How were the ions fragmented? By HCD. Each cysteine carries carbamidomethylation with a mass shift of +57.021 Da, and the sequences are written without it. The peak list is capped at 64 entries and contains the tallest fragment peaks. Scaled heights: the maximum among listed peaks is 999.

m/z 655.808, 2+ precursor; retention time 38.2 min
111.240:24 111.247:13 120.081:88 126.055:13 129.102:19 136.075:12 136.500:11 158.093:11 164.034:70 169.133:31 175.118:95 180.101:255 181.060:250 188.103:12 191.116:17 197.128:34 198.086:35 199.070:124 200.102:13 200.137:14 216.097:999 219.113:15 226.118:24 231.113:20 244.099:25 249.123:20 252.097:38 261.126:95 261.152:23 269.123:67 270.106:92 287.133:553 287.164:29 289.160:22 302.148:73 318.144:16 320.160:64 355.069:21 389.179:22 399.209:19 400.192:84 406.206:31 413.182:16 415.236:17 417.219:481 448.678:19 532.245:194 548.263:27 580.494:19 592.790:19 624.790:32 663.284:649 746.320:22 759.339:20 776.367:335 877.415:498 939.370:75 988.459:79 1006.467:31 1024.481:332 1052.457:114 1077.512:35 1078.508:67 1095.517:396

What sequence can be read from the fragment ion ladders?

The precursor has m/z 655.808 and charge 2+, which gives a neutral mass of 1309.601 Da.

y-ion series, C-terminus onward, starting at 19.018 (water plus a proton):
y1 175.118: +156.100 = R
y2 289.160: +114.042 = N
y3 417.219: +128.059 = Q
y4 532.245: +115.026 = D
y5 663.284: +131.039 = M
y6 776.367: +113.083 = L/I
y7 877.415: +101.048 = T
y8 1024.481: +147.066 = F
y9 1095.517: +71.036 = A
From the last y ion up to MH+: 215.09 = perhaps N + T, or Q + S (order unknown)

b ladder, starting at 1.007 for a proton, read from the N-terminus:
b2 216.097: +215.090 = perhaps N + T, or Q + S (order unknown)
b3 287.133: +71.036 = A

That gives [215.090]AFTLMDQNR; these steps do not settle the rest. L is written for L/I.

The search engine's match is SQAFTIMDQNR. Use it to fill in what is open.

215.090 = SQ (calculated 215.091)
The whole peptide comes to 1309.608 Da, against 1309.601 measured.

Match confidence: almost certain
Matched peaks:
120.081 F immonium
158.093 y1-NH3
175.118 y1
188.103 a2
191.116 AF-CO internal
198.086 b2-H2O
199.070 b2-NH3
200.102 QA internal
216.097 b2
219.113 AF internal
231.113 FT-H2O internal
249.123 FT internal
269.123 b3-H2O
270.106 b3-NH3
287.133 b3
289.160 y2
302.148 AFT-H2O internal
320.160 AFT internal
399.209 y3-H2O
400.192 y3-NH3
417.219 y3
532.245 y4
548.263 y9²⁺
663.284 y5
759.339 y6-NH3
776.367 y6
877.415 y7
1006.467 y8-H2O
1024.481 y8
1077.512 y9-H2O
1095.517 y9